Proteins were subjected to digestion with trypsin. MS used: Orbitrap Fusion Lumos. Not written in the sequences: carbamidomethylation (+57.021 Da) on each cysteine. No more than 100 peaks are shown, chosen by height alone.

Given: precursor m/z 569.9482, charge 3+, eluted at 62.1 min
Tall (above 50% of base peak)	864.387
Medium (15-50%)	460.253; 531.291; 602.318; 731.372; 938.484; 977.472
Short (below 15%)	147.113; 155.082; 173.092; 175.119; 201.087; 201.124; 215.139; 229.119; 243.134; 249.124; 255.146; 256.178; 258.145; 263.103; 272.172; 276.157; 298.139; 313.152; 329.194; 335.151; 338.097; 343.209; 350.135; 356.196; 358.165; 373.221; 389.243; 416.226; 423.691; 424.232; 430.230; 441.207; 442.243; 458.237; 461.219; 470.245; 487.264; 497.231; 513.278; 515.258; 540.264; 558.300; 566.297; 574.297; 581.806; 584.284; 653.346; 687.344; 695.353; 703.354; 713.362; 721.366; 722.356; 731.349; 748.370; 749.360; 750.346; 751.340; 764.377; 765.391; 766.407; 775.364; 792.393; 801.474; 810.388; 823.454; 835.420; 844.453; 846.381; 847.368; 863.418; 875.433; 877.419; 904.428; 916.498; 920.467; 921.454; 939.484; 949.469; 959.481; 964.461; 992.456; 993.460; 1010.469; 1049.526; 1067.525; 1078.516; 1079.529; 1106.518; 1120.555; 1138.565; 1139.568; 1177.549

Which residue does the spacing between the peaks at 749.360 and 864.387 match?
The separation is 115.027, consistent with aspartate (D) at residue mass 115.027.

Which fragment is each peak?
175.12 = y1, 531.29 = y5, 749.36 = y7, 864.39 = y8, 258.15 = b2, 173.09 = b3^2, 602.32 = b5, 844.45 = b7, 959.48 = b8, 1106.52 = b9, 1177.55 = b10, 513.28 = y5-H2O, 731.35 = y7-H2O, 846.38 = y8-H2O, 847.37 = y8-NH3, 423.69 = y8-H2O^2, 1078.52 = a9, 201.12 = int EV-CO, 215.14 = int EL-CO, 229.12 = int EV, 243.13 = int EL, 358.17 = int LED, 1079.53 = a9 iso1

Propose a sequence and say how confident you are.
EKSKELEDM(ox)AGEVAR
How sure: 0.95

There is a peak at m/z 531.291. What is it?
mz=531.291; ion=y5; description=the last 5 residues (GEVAR), charge 1+